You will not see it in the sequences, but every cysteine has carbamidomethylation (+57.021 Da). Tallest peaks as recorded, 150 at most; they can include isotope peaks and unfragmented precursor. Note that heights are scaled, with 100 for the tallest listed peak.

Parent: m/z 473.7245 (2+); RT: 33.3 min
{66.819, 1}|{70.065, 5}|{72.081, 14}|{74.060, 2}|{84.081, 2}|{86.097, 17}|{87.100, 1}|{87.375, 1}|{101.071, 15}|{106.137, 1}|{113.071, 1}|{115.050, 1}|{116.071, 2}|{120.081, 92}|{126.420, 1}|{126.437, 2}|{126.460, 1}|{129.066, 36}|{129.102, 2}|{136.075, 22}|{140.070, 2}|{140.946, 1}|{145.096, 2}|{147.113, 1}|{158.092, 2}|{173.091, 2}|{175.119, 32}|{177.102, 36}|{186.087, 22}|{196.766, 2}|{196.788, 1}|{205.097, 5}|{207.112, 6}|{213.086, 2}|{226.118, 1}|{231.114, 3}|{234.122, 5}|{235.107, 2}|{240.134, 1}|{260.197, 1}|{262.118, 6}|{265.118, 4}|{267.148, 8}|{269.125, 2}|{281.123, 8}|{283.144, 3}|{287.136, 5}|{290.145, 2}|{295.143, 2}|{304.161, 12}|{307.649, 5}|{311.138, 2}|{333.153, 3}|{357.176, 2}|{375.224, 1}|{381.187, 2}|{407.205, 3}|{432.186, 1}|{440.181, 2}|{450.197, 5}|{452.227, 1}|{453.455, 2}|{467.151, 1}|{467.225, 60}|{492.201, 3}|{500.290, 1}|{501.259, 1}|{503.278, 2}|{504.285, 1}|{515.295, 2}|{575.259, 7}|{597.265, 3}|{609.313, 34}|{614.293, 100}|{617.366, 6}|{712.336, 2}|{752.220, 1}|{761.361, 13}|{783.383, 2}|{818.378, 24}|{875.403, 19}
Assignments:
101.071	a2
115.050	int(GG)
120.081	Imm-F
129.066	b2
136.075	Imm-Y
158.092	a3
175.119	y1
177.102	int(GF-CO)
186.087	b3
205.097	int(GF)
262.118	int(GGF)
267.148	int(FF-CO)
283.144	int(FY-CO)
287.136	y2-NH3
295.143	int(FF)
304.161	y2
307.649	y4^2+
311.138	int(FY)
333.153	b4
381.187	y5^2+
440.181	int(FYE)
450.197	y3-NH3
467.225	y3
597.265	y4-NH3
614.293	y4
761.361	y5
818.378	y6
875.403	y7
Rank 1: AGGFFYER
ID confidence: 99%
Other possibilities: none
Chemical formula: C45H59N11O12
Calculated monoisotopic mass: 945.4345 Da
Precursor mass error: -0.0 ppm
Intensity explained: 76%
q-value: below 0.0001
Species: Sordaria macrospora
Neutral mass: 945.434 Da

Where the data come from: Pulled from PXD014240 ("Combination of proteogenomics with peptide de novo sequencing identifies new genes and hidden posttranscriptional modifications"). Sample organism: Sordaria macrospora. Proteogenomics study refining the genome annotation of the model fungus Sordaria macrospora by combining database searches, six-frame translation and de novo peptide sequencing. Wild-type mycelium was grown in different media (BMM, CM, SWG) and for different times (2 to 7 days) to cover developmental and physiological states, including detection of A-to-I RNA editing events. Sample details: strain: R19027 (wild type); genotype: wild type; genome: PRJNA391581; material: mycelium; time: 7 days; medium: BMM liquid medium; method: trypsin digestion, pH 8. Digestion of the proteins employed trypsin.